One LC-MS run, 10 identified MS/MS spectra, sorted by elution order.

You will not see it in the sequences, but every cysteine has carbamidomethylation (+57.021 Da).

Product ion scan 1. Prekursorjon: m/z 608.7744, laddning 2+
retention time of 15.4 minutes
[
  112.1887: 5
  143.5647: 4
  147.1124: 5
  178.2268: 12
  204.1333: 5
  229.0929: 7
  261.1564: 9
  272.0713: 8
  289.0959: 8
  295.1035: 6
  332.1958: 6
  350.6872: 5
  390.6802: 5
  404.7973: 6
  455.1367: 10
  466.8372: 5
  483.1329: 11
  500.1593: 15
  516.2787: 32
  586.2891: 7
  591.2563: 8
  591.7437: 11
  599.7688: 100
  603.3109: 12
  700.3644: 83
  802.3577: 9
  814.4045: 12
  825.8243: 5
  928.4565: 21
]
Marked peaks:
147.1124  y1 +K
204.1333  y2 +G
261.1564  y3 +G
332.1958  y4 +A
516.2787  y6 +PS
603.3109  y7 +S
700.3644  y8 +P
350.6872  y8 2+
814.4045  y9 +N
928.4565  y10 +N
289.0959  b2 +QC
586.2891  y7-NH3
272.0713  b2-NH3
500.1593  b4-NH3
599.7688  precursor-H2O 2+
229.0929  int. NN
Match: QCNNPSPSAGGK
Posterior probability: 99%
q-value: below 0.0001
Measured neutral mass: 1215.534 Da
Residues the ladder does not order: Q1-C2, P7-S8

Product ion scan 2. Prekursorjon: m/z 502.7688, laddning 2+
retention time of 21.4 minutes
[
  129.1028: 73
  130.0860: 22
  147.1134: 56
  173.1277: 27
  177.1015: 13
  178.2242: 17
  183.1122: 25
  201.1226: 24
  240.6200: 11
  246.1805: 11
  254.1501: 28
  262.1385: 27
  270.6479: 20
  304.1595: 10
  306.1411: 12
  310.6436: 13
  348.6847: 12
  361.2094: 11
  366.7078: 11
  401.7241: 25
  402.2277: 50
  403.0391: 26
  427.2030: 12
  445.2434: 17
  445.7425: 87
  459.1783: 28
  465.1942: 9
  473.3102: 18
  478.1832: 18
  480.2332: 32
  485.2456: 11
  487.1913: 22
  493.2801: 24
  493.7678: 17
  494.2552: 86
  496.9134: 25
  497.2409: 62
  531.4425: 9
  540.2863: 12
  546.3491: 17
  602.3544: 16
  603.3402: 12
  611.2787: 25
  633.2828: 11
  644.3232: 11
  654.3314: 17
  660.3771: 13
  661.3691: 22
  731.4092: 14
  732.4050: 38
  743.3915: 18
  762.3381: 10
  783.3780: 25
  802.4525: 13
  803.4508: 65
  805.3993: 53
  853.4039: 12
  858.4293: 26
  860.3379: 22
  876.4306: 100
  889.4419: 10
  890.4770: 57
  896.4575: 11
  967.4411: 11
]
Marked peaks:
147.1134  y1 +K
262.1385  y2 +D
361.2094  y3 +V
603.3402  y5 +EL
805.3993  y7 +SD
876.4306  y8 +A
644.3232  b6
743.3915  b7 +V
858.4293  b8 +D
129.1028  y1-H2O
130.0860  y1-NH3
183.1122  b2-NH3
493.7678  precursor-H2O 2+
494.2552  precursor-NH3 2+
Match: KASDELVDK
Posterior probability: 99%
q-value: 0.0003
Measured neutral mass: 1003.523 Da
Residues the ladder does not order: S3-D4, E5-L6

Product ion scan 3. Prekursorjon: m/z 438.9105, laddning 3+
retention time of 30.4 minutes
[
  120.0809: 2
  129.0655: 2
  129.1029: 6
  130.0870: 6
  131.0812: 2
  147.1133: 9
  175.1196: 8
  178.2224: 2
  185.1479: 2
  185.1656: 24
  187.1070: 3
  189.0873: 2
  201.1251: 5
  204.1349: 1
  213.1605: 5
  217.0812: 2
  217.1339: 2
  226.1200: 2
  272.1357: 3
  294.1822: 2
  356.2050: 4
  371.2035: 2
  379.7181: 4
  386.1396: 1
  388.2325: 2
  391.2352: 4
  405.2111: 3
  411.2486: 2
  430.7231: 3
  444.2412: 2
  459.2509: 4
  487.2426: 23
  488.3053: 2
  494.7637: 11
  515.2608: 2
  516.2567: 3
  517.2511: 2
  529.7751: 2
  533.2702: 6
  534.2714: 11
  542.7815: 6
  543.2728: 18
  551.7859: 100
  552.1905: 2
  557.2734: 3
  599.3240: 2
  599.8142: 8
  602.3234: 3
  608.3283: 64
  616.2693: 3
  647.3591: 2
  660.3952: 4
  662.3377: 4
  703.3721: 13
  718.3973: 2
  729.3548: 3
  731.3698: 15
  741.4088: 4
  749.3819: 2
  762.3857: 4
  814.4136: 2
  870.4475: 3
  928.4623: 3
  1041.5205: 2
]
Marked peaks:
175.1196  y1 +R
388.2325  y3 +VN
602.3234  y5 +DV
379.7181  y6 2+ +R
444.2412  y7 2+ +E
494.7637  y8 2+ +T
551.7859  y9 2+ +N
608.3283  y10 2+ +L
213.1605  b2 +VL
272.1357  y2-NH3
371.2035  y3-NH3
741.4088  y6-NH3
870.4475  y7-NH3
542.7815  y9-H2O 2+
543.2728  y9-NH3 2+
599.3240  y10-H2O 2+
599.8142  y10-NH3 2+
185.1656  a2
Match: VLNTERDVVNR
Posterior probability: 99%
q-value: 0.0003
Measured neutral mass: 1313.710 Da
Residues the ladder does not order: D7-V8, V9-N10
Probably mixed in: RQAMPFK, charge 2, m/z 439.24; its peaks: y1 147.1133, y2 294.1822, b3 356.2050, y3 391.2352, b4 487.2426, b6 731.3698

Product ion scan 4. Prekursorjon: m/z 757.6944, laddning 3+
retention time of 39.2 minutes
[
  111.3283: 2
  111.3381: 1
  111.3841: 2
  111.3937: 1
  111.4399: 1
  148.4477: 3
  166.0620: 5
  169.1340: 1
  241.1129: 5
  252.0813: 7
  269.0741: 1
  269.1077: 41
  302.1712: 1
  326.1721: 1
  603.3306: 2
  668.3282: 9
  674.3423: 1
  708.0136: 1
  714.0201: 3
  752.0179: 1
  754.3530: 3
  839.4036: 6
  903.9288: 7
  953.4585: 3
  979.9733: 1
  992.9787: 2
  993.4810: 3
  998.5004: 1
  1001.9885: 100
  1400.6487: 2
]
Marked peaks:
603.3306  y5
302.1712  y5 2+
674.3423  y13 2+
754.3530  y14 2+ +C
839.4036  y16 2+ +GI
903.9288  y17 2+ +E
953.4585  y18 2+ +V
1001.9885  y19 2+ +P
668.3282  y19 3+
269.1077  b2 +MH
998.5004  y9-NH3
992.9787  y19-H2O 2+
993.4810  y19-NH3 2+
241.1129  a2
752.0179  precursor-NH3 3+
326.1721  int. PVE
Match: MHPVEGICSSGTPVTDSQGRR
Posterior probability: 90%
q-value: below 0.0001
Measured neutral mass: 2270.061 Da
Residues the ladder does not order: M1-H2, G6-I7, S9-D16, S17-R21

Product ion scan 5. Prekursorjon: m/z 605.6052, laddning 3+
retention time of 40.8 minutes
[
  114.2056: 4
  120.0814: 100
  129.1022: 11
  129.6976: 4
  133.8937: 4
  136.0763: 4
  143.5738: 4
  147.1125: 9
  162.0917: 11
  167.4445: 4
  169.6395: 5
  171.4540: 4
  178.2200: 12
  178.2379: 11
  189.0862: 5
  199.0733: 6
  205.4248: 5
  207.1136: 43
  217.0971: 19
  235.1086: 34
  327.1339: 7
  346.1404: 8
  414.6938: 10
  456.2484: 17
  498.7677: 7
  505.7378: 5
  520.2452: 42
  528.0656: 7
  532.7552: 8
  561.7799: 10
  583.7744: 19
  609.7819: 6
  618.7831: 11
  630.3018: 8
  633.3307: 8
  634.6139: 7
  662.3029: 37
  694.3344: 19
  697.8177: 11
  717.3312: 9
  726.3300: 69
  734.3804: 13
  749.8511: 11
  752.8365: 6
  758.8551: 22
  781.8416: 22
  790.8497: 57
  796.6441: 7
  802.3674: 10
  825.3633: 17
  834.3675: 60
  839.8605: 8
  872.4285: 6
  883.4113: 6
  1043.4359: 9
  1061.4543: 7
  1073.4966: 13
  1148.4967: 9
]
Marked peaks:
147.1125  y1 +K
520.2452  y4 +PM(ox)E
633.3307  y5 +L
734.3804  y6 +T
1073.4966  y9 +SDH
618.7831  y10 2+ +Y
662.3029  y11 2+ +S
697.8177  y12 2+ +A
726.3300  y13 2+ +G
790.8497  y14 2+ +E
834.3675  y15 2+ +S
235.1086  b2 +FS
129.1022  y1-H2O
456.2484  y4-CH4SO
609.7819  y10-H2O 2+
630.3018  y11-CH4SO 2+
694.3344  y13-CH4SO 2+
717.3312  y13-H2O 2+
758.8551  y14-CH4SO 2+
781.8416  y14-H2O 2+
802.3674  y15-CH4SO 2+
825.3633  y15-H2O 2+
217.0971  b2-H2O
346.1404  b3-H2O
207.1136  a2
120.0814  immonium F
136.0763  immonium Y
Match: FSEGASYSDHTLPM(ox)EK
Posterior probability: 99%
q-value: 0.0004
Measured neutral mass: 1813.794 Da
Residues the ladder does not order: S8-H10, P13-E15

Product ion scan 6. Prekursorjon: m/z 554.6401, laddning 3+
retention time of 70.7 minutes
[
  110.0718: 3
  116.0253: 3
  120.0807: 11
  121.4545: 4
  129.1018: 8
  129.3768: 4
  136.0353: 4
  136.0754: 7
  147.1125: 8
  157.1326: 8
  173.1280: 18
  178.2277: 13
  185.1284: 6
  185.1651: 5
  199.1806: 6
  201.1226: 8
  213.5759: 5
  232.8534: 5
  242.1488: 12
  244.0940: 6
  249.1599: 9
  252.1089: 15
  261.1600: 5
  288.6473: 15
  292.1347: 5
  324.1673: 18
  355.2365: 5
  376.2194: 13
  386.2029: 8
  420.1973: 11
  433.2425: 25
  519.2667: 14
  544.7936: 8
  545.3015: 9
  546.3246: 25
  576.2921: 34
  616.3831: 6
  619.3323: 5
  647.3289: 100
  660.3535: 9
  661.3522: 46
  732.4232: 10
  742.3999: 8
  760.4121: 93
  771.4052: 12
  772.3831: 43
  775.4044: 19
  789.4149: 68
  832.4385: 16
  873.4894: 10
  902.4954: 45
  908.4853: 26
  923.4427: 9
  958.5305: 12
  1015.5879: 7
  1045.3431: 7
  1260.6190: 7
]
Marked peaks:
147.1125  y1 +K
376.2194  y3 +TQ
433.2425  y4 +G
546.3246  y5 +L
661.3522  y6 +D
789.4149  y7 +Q
902.4954  y8 +L
1015.5879  y9 +L
252.1089  b2 +HN
420.1973  b4 +PA
519.2667  b5 +V
576.2921  b6 +G
288.6473  b6 2+
647.3289  b7 +A
324.1673  b7 2+
760.4121  b8 +L
873.4894  b9 +L
129.1018  y1-H2O
771.4052  y7-H2O
772.3831  y7-NH3
386.2029  y7-H2O 2+
742.3999  b8-H2O
619.3323  a7
157.1326  int. AL-CO
185.1284  int. AL
242.1488  int. LQ
244.0940  int. QD
355.2365  int. LLQ
110.0718  immonium H
Match: HNPAVGALLQDLGTQK
Posterior probability: 99%
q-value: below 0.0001
Measured neutral mass: 1660.898 Da
Residues the ladder does not order: H1-N2, P3-A4, T14-Q15

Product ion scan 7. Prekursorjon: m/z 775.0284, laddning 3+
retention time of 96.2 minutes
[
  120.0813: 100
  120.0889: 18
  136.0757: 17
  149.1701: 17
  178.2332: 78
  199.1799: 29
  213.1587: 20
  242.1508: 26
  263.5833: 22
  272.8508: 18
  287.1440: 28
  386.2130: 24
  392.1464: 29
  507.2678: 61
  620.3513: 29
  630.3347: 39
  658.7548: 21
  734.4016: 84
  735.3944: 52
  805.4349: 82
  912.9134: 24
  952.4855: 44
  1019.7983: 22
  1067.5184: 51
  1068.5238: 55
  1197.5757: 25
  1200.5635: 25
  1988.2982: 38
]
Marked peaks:
507.2678  y4
620.3513  y5 +I
734.4016  y6 +N
805.4349  y7 +A
952.4855  y8 +F
1067.5184  y9 +D
242.1508  int. IQ
392.1464  int. FED
120.0813  immonium F
136.0757  immonium Y
1068.5238  y9 isotope
Match: YGMNCLIQFEDFANINAFR
Posterior probability: 90%
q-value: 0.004
Measured neutral mass: 2322.063 Da
Residues the ladder does not order: Y1-E10, N16-R19

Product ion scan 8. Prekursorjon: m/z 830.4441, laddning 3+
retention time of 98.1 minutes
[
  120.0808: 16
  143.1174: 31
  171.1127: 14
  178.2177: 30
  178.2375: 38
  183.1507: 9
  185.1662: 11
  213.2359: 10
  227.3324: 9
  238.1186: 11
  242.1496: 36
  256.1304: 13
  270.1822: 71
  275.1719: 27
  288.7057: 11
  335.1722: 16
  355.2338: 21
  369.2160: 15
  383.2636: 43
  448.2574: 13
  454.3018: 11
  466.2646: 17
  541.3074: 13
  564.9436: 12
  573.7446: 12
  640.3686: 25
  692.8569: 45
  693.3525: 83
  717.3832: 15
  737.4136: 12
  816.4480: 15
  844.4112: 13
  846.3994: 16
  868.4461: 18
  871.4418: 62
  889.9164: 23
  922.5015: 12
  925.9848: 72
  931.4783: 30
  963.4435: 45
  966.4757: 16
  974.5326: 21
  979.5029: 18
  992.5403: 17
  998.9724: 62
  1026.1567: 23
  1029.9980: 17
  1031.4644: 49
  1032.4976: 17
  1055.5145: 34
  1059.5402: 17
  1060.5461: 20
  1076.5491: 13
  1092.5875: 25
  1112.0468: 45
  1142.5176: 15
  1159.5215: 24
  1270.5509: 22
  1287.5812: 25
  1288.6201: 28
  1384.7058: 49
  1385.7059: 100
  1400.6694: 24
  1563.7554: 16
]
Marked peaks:
275.1719  y3 +AGK
717.3832  y7
816.4480  y8 +V
931.4783  y9 +D
1059.5402  y10 +Q
1384.7058  y13 +PDL
692.8569  y13 2+
242.1496  b2 +LQ
355.2338  b3 +L
454.3018  b4 +V
640.3686  b6 +DA
737.4136  b7 +P
992.5403  b10 +PAS
868.4461  y17-NH3 2+
974.5326  b10-H2O
238.1186  int. PAS-H2O
256.1304  int. PAS
369.2160  int. PASL
466.2646  int. PPASL
1060.5461  y10 isotope
Match: LQLVDAPPASLPDLQDVEEALAGK
Posterior probability: 99%
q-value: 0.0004
Measured neutral mass: 2488.310 Da
Residues the ladder does not order: L1-Q2, D5-A6, P8-S10, P12-L14, E18-L21, A22-K24
Probably mixed in: GLVLIAFSQYLQQCPFDEHVK, charge 3, m/z 831.43; its peaks: b2 171.1127, b3 270.1822, b4 383.2636, y8 1031.4644, y9 1159.5215, y10 1287.5812, y11 1400.6694

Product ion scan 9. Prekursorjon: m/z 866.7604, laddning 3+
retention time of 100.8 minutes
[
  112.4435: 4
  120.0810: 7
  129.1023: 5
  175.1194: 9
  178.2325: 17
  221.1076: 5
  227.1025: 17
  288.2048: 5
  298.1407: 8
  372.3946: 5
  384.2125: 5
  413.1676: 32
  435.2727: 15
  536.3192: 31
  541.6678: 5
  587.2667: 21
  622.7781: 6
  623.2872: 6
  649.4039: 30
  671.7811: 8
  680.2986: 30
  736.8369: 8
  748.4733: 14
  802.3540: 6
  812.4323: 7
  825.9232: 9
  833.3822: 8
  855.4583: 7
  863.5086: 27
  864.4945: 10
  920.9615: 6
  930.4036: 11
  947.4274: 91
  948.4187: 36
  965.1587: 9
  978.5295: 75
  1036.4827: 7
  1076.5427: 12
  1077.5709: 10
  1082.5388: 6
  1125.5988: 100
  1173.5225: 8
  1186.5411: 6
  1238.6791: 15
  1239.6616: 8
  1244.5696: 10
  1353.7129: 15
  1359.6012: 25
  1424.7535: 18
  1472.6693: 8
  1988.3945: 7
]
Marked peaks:
175.1194  y1 +R
288.2048  y2 +I
435.2727  y3 +F
536.3192  y4 +T
649.4039  y5 +I
748.4733  y6 +V
863.5086  y7 +D
978.5295  y8 +D
1125.5988  y9 +F
1238.6791  y10 +L
1353.7129  y11 +D
1424.7535  y12 +A
825.9232  y14 2+ +PE
833.3822  b8
947.4274  b9 +N
1173.5225  b11 +PE
587.2667  b11 2+
1244.5696  b12 +A
622.7781  b12 2+
1359.6012  b13 +D
680.2986  b13 2+
1472.6693  b14 +L
736.8369  b14 2+
930.4036  b9-NH3
671.7811  b13-NH3 2+
227.1025  int. PE
298.1407  int. PEA
413.1676  int. PEAD
120.0810  immonium F
Match: KGMGQTETNPEADLFDDVITFIR isolated at M+1
Posterior probability: 90%
Measured neutral mass: 2597.259 Da (M+1 peak)
Residues the ladder does not order: K1-T8, P10-E11

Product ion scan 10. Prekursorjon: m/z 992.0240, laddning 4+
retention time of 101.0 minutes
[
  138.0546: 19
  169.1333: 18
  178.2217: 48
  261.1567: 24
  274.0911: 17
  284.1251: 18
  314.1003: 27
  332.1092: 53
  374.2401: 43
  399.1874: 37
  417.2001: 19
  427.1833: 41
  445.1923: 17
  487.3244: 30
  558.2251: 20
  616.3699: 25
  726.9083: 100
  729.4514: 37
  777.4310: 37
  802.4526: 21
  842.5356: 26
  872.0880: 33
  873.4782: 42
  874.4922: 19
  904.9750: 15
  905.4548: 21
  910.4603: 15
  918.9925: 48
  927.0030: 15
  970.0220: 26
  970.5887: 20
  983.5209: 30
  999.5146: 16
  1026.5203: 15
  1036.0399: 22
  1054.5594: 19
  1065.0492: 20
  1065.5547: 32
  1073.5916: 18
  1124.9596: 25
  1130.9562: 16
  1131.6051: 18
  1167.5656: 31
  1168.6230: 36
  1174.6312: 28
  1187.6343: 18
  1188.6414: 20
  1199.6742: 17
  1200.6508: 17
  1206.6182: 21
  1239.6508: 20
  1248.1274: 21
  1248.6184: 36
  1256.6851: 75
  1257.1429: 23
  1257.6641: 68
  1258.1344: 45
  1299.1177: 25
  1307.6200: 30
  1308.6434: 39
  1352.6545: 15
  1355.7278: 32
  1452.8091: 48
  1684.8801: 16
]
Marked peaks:
261.1567  y2 +NK
374.2401  y3 +L
487.3244  y4 +I
616.3699  y5 +E
729.4514  y6 +L
842.5356  y7 +L
970.5887  y8 +Q
1199.6742  y10 +ND
1256.6851  y11 +G
1452.8091  y13 +PV
726.9083  y13 2+
777.4310  y14 2+ +T
918.9925  y17 2+ +PAD
332.1092  b3 +ESD
445.1923  b4 +I
983.5209  b18 2+
1065.0492  b19 2+ +Y
1206.6182  b22 2+ +PAD
1257.1429  b23 2+ +T
1239.6508  y11-NH3
314.1003  b3-H2O
427.1833  b4-H2O
558.2251  b5-H2O
1248.1274  b23-H2O 2+
1248.6184  b23-NH3 2+
417.2001  a4
284.1251  int. PAD
1065.5547  b19 2+ isotope
Match: ESDIMTTNGVIHVVDKLLYPADTPVGNDQLLEILNK
Posterior probability: 90%
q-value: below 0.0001
Measured neutral mass: 3964.067 Da
Residues the ladder does not order: E1-D3, M5-L18, P20-D22, P24-V25, N27-D28, N35-K36

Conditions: The digesting enzyme was trypsin. Precursors were fragmented using HCD; instrument: Orbitrap Fusion Lumos.